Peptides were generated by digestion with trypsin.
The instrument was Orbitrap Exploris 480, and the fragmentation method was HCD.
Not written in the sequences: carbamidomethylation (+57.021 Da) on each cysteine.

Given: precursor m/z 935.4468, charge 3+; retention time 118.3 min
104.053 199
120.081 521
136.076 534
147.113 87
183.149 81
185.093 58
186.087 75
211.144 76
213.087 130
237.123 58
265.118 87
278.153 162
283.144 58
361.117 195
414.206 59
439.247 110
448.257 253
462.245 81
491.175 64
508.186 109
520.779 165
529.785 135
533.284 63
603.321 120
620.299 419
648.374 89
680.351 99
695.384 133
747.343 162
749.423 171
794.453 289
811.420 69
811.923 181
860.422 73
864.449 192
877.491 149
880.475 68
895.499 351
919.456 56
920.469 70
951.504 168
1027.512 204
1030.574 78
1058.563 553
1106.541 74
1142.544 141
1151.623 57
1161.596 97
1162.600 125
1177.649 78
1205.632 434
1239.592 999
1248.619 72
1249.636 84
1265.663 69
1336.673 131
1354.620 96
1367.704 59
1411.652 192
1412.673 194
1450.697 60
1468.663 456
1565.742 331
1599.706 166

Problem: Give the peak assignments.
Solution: 147.113 [y1 +K]; 278.153 [y2 +M]; 448.257 [y4 +GI]; 648.374 [y6 +SL]; 749.423 [y7 +T]; 864.449 [y8 +D]; 1027.512 [y9 +Y]; 1142.544 [y10 +D]; 1239.592 [y11 +P]; 620.299 [y11²⁺]; 1354.620 [y12 +D]; 1411.652 [y13 +G]; 1468.663 [y14 +G]; 1599.706 [y15 +M]; 414.206 [b4]; 695.384 [b7 +PAL]; 794.453 [b8 +V]; 895.499 [b9 +T]; 1058.563 [b10 +Y]; 529.785 [b10²⁺]; 1205.632 [b11 +F]; 603.321 [b11²⁺]; 1336.673 [b12 +M]; 1565.742 [b15 +GGD]; 877.491 [b9-H2O]; 439.247 [b9-H2O²⁺]; 520.779 [b10-H2O²⁺]; 1030.574 [a10]; 185.093 [int(DP-CO)]; 213.087 [int(DP)]; 237.123 [int(TY-CO)]; 265.118 [int(TY)]; 361.117 [int(MGGD)]; 491.175 [int(DPDY)]; 104.053 [immonium M]; 120.081 [immonium F]; 136.076 [immonium Y]

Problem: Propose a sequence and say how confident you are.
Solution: AEGRPALVTYFMGGDPDYDTSLGIMK (99%)
Likely co-fragmented peptide: GQETSTNSIASIFAWTR, 2+, precursor 934.96. Ions: 186.087 [b2]; 462.245 [y3]; 533.284 [y4]; 680.351 [y5]; 951.504 [y8]; 1151.623 [y10]; 1265.663 [y11]